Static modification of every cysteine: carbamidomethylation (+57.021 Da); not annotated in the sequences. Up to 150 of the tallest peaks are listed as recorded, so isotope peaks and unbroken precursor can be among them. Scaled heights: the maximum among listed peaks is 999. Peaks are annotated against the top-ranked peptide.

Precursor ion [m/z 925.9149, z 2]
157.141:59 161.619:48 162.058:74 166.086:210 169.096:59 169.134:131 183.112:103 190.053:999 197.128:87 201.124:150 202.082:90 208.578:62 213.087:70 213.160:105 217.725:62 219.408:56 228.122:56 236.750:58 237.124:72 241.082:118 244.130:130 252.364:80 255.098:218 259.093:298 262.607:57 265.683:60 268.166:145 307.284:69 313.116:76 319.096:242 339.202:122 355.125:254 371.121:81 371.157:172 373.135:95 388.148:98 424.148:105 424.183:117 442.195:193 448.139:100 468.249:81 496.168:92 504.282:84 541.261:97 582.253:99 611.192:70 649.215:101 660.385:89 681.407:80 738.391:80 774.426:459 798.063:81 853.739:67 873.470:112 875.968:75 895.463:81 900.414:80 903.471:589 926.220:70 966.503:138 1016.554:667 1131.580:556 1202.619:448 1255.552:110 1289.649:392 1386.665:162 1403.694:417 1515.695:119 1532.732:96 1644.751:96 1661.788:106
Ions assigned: 190.05 is b1, 1016.55 is y9, 903.47 is y8, 1131.58 is y10, 774.43 is y7, 1202.62 is y11, 1403.69 is y13, 1289.65 is y12, 259.09 is internal-EE, 355.13 is internal-EEN-H2O, 319.10 is b2, 255.10 is b2-CH4SO, 166.09 is y1, 1386.67 is y13-NH3, 268.17 is internal-PVA, 169.13 is internal-PV-CO, 339.20 is internal-PVAA, 241.08 is internal-EE-H2O, 1661.79 is y15, 649.22 is b5, 448.14 is b3, 388.15 is internal-NSAD, 1644.75 is y15-NH3, 1532.73 is y14, 373.14 is internal-EEN, 202.08 is internal-NS, 660.39 is y6, 197.13 is internal-PV, 504.28 is y5, 162.06 is a1, 237.12 is y2
Top candidate: (ac)-M(ox)EENSADIENRPVAAF (99%)
Chemical formula: C77H119N21O30S
Error: +0.0 ppm
From protein: Poly(U)-binding-splicing factor rnp-6 (rnp-6, Q9N3S4)
Taxon: Caenorhabditis elegans
Neutral mass: 1849.815 Da
Order taken from the database: P12-A14

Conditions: Sample from Caenorhabditis elegans. The sample: strain: syp-4::ha(ie29); gfp::cosa-1(meIs8); genotype: HA-tagged SYP-4, GFP-tagged COSA-1; material: meiotic nuclei from germline; time: young adult (48 hours after L1); medium: peptone-enriched nematode growth medium with E. coli OP50; treatment: bait: anti-HA antibody (SYP-4::HA); extract: anti-HA immunoprecipitation, in-gel digestion. The protease used was chymotrypsin.